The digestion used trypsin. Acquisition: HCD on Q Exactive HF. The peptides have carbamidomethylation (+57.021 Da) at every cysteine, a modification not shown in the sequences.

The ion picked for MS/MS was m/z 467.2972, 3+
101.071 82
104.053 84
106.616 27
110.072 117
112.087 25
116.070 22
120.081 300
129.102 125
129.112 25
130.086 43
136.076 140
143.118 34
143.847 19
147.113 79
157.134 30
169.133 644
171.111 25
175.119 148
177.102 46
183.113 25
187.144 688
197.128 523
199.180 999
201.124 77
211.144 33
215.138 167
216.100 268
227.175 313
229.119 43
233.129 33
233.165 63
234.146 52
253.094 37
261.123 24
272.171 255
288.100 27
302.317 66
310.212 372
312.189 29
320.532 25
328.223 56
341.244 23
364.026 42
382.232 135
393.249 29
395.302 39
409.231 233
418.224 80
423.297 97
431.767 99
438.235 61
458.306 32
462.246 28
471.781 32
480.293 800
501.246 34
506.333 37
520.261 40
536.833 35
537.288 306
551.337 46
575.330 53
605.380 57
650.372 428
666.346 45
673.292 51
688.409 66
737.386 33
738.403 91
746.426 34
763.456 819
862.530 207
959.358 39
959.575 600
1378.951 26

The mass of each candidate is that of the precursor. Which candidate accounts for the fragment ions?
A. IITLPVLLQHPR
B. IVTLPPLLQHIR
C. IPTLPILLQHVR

The answer is A. Counting the matched b and y ions gives 14 for A, 1 for B and 3 for C.

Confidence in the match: 99%
Matched peaks: 175.12: y1; 272.17: y2; 409.23: y3; 537.29: y4; 650.37: y5; 763.46: y6; 382.23: y6^2; 862.53: y7; 431.77: y7^2; 959.58: y8; 480.29: y8^2; 536.83: y9^2; 227.18: b2; 328.22: b3; 520.26: y4-NH3; 746.43: y6-NH3; 471.78: y8-NH3^2; 310.21: b3-H2O; 423.30: b4-H2O; 199.18: a2; 169.13: int(PV-CO); 187.14: int(IT-CO); 197.13: int(PV); 211.14: int(LP); 215.14: int(IT); 312.19: int(TLP); 688.41: int(PVLLQH); 101.07: imm Q; 110.07: imm H; 112.09: imm R-NH3; 129.11: imm R